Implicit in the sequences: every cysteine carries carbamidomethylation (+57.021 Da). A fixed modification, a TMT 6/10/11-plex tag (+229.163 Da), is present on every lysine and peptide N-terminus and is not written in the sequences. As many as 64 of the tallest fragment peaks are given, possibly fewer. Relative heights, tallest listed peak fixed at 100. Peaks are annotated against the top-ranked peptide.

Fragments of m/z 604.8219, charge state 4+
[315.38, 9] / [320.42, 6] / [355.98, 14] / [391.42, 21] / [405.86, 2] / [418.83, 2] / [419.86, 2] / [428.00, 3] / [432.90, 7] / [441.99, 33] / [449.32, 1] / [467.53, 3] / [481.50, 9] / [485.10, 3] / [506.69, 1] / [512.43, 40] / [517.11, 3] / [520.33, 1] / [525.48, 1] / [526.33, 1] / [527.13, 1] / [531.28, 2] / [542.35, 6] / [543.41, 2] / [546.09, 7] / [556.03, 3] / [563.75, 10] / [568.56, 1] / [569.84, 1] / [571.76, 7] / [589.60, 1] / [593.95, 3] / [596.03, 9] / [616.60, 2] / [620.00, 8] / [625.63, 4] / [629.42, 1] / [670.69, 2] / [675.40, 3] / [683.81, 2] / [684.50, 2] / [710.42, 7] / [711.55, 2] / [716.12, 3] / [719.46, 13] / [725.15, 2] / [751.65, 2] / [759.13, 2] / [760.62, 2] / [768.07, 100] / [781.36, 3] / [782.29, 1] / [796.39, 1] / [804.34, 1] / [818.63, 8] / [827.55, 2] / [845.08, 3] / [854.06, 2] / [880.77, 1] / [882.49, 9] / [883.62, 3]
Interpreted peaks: 315.38 y3^2, 355.98 b6^2, 391.42 b7^2, 441.99 b8^2, 512.43 y12^3, 542.35 b4, 543.41 b4 M+1, 620.00 y9^2 or y16-H2O^3, 683.81 y10^2, 710.42 b6, 711.55 b6 M+1, 719.46 y11^2, 768.07 y12^2, 781.36 b7, 782.29 b7 M+1, 818.63 y13^2, 854.06 y14^2, 882.49 b8, 883.62 b8 M+1
First choice: SPAGPAATPAQAQAAST(+79.97)PRK
How sure: probable, 85%
Competing matches: SPAGPAATPAQAQAAS(+79.97)TPRK (outside chance, 10%)
The doubt is over which residue is modified.
Monoisotopic mass: 2415.2677 Da; Mass error: -3.8 ppm; Intensity explained: 69%; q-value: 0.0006; Source protein: Treacle protein (TCOF1, Q13428); Protein positions: 967-986; Observed mass: 2415.258 Da; Residues whose order the peaks leave open: S1-G4, P5-A6, Q11-T17, P18-K20

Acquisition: The sample originates from Homo sapiens. Sample details: strain: HEK293T; material: cells; extract: phosphopeptide enrichment (Fe-NTA); fraction: 6. Cleaved with trypsin. Fragmentation was carried out by CID, with Orbitrap Fusion Lumos as the instrument. The fragment scans are low resolution (about ±0.5 m/z).